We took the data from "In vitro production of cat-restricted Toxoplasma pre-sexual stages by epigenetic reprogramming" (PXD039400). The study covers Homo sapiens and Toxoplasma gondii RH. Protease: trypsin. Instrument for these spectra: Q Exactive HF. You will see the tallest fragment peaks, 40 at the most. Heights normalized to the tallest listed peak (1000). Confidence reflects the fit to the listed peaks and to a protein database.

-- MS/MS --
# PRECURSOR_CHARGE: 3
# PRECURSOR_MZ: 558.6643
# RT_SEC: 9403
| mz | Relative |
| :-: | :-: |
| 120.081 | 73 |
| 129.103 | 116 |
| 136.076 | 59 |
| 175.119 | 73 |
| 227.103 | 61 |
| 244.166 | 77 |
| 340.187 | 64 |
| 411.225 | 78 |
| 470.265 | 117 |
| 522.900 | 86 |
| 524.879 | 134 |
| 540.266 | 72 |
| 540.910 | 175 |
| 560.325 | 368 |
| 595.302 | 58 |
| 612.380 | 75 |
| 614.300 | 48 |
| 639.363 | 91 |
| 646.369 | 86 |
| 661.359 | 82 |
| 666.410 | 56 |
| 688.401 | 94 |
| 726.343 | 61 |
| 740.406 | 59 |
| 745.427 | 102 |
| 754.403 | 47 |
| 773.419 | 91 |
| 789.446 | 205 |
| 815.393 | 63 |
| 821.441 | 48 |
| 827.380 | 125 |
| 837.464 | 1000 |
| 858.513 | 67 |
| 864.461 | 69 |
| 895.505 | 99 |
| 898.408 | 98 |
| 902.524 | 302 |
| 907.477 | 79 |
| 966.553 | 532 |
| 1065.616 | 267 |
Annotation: immonium F at 120.081, y(1) at 175.119, internal PEL at 340.187, internal PELA at 411.225, y(5) at 639.363, y(6) at 740.406, y(7) at 837.464
Best hit: GKPELALKPTFFIGR (probable, 90%)
Modifications: none
Molecular formula: C80H128N20O19
Precursor mass error: +2.7 ppm
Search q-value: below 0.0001
Neutral mass: 1672.971 Da
Apparently also in the isolation window: ALGEQIVATQLQHLR [z=3] - y(5) at 666.410, y(7) at 895.505, y(8) at 966.553, y(9) at 1065.616